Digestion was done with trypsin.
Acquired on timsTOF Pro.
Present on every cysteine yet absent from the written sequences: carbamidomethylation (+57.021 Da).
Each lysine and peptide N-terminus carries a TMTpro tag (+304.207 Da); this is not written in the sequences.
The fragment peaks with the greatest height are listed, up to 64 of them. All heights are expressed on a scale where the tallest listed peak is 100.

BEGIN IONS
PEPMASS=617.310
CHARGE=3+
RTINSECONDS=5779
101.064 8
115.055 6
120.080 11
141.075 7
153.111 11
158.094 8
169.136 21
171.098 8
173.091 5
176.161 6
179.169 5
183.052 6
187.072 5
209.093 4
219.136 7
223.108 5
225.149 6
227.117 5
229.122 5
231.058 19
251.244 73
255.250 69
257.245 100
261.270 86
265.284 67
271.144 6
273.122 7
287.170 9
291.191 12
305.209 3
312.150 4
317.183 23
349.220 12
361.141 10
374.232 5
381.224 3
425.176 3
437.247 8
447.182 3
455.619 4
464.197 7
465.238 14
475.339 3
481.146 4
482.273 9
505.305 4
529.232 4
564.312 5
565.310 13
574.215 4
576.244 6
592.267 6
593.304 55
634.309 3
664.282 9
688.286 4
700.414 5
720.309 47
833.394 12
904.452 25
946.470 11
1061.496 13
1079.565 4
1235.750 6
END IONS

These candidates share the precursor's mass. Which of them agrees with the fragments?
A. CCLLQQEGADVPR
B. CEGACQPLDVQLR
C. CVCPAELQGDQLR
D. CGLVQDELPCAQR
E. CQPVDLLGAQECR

E = CQPVDLLGAQECR. Matches (b and y ions) = 1 for A, 1 for B, 2 for C, 1 for D and 8 for E.

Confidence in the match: 99%
Identified fragments:
* 464.197 = y3 +ECR
* 720.309 = y6 +GAQ
* 833.394 = y7 +L
* 946.470 = y8 +L
* 1061.496 = y9 +D
* 465.238 = b1 +C
* 593.304 = b2 +Q
* 904.452 = b5 +PVD
* 158.094 = y1-NH3
* 437.247 = a1
* 565.310 = a2